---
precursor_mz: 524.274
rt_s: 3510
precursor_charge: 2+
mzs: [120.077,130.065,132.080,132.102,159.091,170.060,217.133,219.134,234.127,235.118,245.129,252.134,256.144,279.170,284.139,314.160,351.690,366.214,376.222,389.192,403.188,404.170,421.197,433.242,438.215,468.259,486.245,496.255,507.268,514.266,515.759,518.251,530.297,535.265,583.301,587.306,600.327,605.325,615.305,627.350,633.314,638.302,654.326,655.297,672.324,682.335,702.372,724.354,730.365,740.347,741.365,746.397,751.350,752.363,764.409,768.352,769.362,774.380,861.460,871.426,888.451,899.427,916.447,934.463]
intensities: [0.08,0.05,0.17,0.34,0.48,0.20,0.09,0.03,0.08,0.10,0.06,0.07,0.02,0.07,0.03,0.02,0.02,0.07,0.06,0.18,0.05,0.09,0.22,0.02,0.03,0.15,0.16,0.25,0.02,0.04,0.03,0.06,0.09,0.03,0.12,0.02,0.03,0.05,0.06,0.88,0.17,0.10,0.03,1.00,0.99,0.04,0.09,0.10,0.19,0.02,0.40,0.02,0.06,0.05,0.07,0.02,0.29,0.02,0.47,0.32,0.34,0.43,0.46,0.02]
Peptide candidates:
* WPHPPGPFL [high, 99%]
Elemental formula: C54H70N12O10
Calculated monoisotopic mass: 1046.5338 Da
Explained intensity: 56%
Backbone bonds with an ion: 8 of 8
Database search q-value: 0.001
Organism: Homo sapiens
Identified fragments: y(1) (132.102) | imm W (159.091) | internal-PF-CO (217.133) | internal-PH (235.118) | internal-PF (245.129) | internal-PPG (252.134) | a(2) (256.144) | y(2) (279.170) | b(2) (284.139) | y(3) (376.222) | internal-HPPG (389.192) | b(3)-H2O (403.188) | b(3) (421.197) | y(4) (433.242) | internal-PHPPG (486.245) | internal-PPGPF (496.255) | precursor-NH3 2+ (515.759) | b(4) (518.251) | y(5) (530.297) | internal-PHPPGP (583.301) | a(5) (587.306) | b(5) (615.305) | y(6) (627.350) | b(6) (672.324) | y(7) (764.409) | y(8) (861.460) | a(8) (888.451) | b(8) (916.447)

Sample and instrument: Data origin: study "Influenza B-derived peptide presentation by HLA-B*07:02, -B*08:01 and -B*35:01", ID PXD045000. Sample species: Homo sapiens. Sample details: strain: C1R.B*07:02; material: B-lymphoblastoid cells; genotype: transfected with HLA-B*07:02; treatment: uninfected; extract: HLA class I peptides immunopurified with W6/32 antibody; fraction: pool 1. No protease digestion was performed before the peptides were measured. What were the spectra measured on? Q Exactive.